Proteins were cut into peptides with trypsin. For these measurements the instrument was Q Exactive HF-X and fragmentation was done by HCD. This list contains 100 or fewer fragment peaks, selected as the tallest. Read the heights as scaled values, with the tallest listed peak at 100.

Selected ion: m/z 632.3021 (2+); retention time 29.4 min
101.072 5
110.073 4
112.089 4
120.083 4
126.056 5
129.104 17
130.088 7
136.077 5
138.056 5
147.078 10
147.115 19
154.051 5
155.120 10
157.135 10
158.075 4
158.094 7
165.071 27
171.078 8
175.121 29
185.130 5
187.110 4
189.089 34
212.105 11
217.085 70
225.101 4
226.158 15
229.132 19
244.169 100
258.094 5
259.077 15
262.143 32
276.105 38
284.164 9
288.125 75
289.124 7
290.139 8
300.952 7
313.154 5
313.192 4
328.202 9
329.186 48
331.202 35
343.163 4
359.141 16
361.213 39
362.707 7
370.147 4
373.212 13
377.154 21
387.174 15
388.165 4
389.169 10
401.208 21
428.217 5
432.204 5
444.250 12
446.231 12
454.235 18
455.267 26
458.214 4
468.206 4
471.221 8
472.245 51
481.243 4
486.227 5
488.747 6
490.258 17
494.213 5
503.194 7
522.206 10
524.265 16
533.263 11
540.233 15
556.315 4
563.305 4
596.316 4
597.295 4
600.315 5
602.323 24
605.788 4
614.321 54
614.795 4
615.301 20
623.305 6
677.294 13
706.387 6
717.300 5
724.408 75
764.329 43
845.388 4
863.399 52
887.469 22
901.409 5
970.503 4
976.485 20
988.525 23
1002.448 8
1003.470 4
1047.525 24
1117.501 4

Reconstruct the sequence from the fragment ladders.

For the precursor at m/z 632.3021 in charge state 2+, the neutral mass is 1262.590 Da.

Stepping through the y ions from the C-terminus, beginning from water plus a proton (19.018):
y1 147.115: +128.097 = K
y2 262.143: +115.028 = D
y4 540.233: +278.090 = a gap, perhaps D + Y, or F + M, or M + M(+15.99)
y5 677.294: +137.061 = H
y6 764.329: +87.035 = S
y7 863.399: +99.070 = V
y8 976.485: +113.086 = L/I
y9 1047.525: +71.040 = A
Last y -> MH+ (whole peptide): 216.07 = a gap, perhaps D + T, or E + S

b-ion ladder, read starting at the N-terminus, from a single proton (1.007):
b2 217.085: +216.078 = a gap, perhaps C + L/I, or D + T, or E + S
b3 288.125: +71.040 = A
b4 401.208: +113.083 = L/I
b 1117.501: +716.293 = a stretch of undetermined residues
End of the b ladder to MH+ - H2O: 128.09 = K

Reading, N- to C-terminus: (216.078 Da)ALVSH(278.090 Da)DK (unresolved stretches are given as masses). Mass does not tell L from I, so L stands for either.

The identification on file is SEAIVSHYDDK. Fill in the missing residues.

SE accounts for the 216.078 gap (calc. 216.075).
YD accounts for the 278.090 gap (calc. 278.090).
Total: 1262.578 Da calculated, 1262.590 Da from the precursor.

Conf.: confident
Peak assignments: b3 at 288.125, b2 at 217.085, y7 at 863.399, y6 at 764.329, a2 at 189.089, y2 at 262.143, y9 at 1047.525, b4 at 401.208, y8 at 976.485, y1 at 147.115, y1-H2O at 129.104, y9++ at 524.265, y4 at 540.233, a4 at 373.212, y5 at 677.294, y1-NH3 at 130.088, internal-SHYD at 503.194, y8++ at 488.747, p-H2O++ at 623.305, imm Y at 136.077, y7++ at 432.204, y7-H2O at 845.388, b10 at 1117.501, imm H at 110.073, internal-SHY at 388.165